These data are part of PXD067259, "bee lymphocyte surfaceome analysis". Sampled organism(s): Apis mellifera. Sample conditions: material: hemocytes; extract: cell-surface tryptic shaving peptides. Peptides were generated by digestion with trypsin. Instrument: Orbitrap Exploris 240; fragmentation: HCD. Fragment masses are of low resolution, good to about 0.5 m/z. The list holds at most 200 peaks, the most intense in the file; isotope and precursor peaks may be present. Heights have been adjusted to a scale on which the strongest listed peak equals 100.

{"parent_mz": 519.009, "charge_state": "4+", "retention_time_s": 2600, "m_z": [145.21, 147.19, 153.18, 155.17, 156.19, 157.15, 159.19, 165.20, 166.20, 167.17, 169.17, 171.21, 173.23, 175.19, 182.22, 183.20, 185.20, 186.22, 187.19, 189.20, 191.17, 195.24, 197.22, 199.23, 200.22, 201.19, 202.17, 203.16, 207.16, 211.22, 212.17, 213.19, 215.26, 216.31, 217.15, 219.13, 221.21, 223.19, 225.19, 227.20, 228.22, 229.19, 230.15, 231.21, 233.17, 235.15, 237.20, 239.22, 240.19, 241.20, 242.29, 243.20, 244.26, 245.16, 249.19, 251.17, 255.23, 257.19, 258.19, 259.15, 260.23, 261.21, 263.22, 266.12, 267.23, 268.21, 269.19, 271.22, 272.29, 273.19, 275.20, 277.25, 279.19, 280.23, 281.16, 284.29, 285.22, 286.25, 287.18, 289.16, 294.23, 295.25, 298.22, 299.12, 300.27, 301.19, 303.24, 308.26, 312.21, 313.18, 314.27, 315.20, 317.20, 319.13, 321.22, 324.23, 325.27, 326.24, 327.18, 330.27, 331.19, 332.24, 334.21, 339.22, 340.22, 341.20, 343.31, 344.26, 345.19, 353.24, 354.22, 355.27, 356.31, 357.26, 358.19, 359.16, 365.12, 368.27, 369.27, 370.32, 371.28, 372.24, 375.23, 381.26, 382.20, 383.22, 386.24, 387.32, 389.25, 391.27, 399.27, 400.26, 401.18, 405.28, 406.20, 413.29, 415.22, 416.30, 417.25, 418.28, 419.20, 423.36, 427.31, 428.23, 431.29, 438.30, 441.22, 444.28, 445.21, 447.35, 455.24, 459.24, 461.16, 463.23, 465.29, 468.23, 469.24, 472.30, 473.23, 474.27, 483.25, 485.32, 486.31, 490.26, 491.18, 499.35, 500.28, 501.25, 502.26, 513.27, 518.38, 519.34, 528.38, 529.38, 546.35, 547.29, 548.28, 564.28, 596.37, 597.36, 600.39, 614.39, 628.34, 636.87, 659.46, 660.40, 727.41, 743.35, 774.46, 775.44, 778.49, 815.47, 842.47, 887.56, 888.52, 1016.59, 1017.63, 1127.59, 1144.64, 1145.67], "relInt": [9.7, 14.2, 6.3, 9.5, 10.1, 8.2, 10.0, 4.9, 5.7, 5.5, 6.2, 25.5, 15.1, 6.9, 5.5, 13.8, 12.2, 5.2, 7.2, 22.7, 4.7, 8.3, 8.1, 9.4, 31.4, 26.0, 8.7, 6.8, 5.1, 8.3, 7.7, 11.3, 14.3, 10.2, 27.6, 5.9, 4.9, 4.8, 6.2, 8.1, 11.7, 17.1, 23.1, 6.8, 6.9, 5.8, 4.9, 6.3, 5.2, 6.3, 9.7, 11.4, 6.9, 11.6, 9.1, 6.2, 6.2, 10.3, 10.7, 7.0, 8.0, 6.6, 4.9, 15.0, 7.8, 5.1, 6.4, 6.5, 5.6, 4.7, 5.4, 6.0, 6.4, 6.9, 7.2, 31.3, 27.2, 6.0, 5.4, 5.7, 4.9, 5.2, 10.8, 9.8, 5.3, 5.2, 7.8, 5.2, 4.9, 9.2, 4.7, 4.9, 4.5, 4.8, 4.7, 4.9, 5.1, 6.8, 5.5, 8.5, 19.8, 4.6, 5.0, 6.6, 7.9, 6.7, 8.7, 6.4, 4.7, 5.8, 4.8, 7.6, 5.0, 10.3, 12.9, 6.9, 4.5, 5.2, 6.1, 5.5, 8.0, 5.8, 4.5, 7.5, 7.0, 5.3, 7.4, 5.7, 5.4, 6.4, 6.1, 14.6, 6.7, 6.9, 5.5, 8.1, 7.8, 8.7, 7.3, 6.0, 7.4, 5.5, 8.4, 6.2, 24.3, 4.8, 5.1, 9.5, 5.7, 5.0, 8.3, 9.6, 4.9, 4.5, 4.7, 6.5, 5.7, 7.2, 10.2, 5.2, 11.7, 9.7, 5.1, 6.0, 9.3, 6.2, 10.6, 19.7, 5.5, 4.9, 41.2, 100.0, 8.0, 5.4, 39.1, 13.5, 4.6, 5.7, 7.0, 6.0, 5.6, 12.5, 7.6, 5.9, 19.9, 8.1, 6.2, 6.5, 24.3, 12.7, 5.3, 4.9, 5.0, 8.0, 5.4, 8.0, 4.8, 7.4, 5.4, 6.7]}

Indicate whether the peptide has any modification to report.
No, nothing to report.

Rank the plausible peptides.
TDNLEDLKQELDIDFHK, 0.99

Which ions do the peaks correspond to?
y1 = 147.19 | a2 = 189.20 | b2 = 217.15 | y2 = 284.29 | a3 = 303.24 | b3-H2O = 313.18 | b3 = 331.19 | y3 = 431.29 | b4 = 444.28 | b8 2+ = 465.29 | y12 3+ = 501.25 | y4 = 546.35 | y4 isotope = 547.29 | y10 2+ = 636.87 | y5 = 659.46 | y5 isotope = 660.40 | y6 = 774.46 | y6 isotope = 775.44 | y13 2+ = 815.47 | y7 = 887.56 | y7 isotope = 888.52 | y8 = 1016.59 | y8 isotope = 1017.63 | y9 = 1144.64

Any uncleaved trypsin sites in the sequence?
The peptide has 1, after K8.

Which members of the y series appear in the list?
y1, y2, y3, y4, y5, y6, y7, y8, y9, y10, y12 and y13.